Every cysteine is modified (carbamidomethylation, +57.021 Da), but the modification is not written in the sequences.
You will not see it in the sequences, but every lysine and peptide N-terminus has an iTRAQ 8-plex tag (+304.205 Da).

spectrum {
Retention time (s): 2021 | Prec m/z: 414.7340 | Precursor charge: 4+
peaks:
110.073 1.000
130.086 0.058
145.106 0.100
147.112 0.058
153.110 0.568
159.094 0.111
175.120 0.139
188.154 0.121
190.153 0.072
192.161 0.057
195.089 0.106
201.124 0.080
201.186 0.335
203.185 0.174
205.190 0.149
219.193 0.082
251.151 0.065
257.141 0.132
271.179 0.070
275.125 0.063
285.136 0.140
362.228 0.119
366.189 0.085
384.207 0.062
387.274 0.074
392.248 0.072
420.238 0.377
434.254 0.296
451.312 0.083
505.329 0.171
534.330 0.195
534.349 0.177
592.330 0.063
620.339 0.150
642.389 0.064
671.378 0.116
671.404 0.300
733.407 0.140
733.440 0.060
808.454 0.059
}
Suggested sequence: DLDSLHHFVLR - 0.99
Mods: only the fixed ones; Molecular formula: C68[13C]7H118N21[15N]O20; Calculated mass: 1654.9098 Da; Bonds covered: 6 of 10; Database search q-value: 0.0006; Protein's organism: Felis catus
Peak assignments:
  175.12 y1 +R
  387.27 y3 +VL
  534.35 y4 +F
  671.40 y5 +H
  808.45 y6 +H
  420.24 b1 +D
  271.18 y2-NH3
  392.25 a1
  505.33 a2
  384.21 internal HFV
  110.07 imm(H)

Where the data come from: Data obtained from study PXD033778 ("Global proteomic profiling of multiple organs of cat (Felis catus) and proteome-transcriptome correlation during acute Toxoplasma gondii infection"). Species: Felis catus. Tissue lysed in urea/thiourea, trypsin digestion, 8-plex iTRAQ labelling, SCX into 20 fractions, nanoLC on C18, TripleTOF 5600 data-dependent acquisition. Sample conditions: time: 7 days post-infection. The digesting enzyme was trypsin. The instrument used was TripleTOF 5600.